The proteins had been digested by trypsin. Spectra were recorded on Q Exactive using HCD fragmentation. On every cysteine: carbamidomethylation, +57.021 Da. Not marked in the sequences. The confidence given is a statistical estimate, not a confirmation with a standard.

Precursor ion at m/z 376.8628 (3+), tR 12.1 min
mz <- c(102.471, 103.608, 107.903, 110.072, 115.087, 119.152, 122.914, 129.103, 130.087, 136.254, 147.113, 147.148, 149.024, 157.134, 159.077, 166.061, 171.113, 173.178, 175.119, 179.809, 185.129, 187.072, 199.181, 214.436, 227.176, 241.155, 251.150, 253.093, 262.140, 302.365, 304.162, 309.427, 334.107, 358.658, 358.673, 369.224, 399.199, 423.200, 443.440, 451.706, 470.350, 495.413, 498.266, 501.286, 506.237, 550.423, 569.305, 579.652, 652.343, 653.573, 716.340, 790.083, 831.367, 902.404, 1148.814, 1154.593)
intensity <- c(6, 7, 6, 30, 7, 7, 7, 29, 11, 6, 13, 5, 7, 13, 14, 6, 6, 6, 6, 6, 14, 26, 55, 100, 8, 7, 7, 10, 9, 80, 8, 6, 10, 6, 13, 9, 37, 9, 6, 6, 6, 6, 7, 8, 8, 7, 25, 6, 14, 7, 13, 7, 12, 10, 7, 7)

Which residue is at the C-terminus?
Lysine (K).

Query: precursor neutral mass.
By the relation M = (m/z − 1.00728) × 3, M is 1127.567 Da.

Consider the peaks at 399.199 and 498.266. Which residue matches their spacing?
The difference is 99.067, which corresponds to valine (V), residue mass 99.068.

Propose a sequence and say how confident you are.
ILADM[Oxidation]AVHDK [99%]

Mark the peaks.
147.113 (y1), 262.140 (y2), 399.199 (y3), 498.266 (y4), 569.305 (y5), 716.340 (y6), 358.673 (y6^2), 831.367 (y7), 902.404 (y8), 451.706 (y8^2), 227.176 (b2), 129.103 (y1-H2O), 130.087 (y1-NH3), 652.343 (y6-CH4SO), 199.181 (a2), 334.107 (int(ADM[Oxidation])), 423.200 (int(AVHD)), 110.072 (imm H)

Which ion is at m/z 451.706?
Identity of m/z 451.706: y8^2 - the last 8 residues (ADMAVHDK), charge 2+.

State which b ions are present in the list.
b2.

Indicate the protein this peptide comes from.
Large ribosomal subunit protein bL20 (rplT, Q5ZS07), residues 94 to 103.

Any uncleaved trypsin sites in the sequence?
No.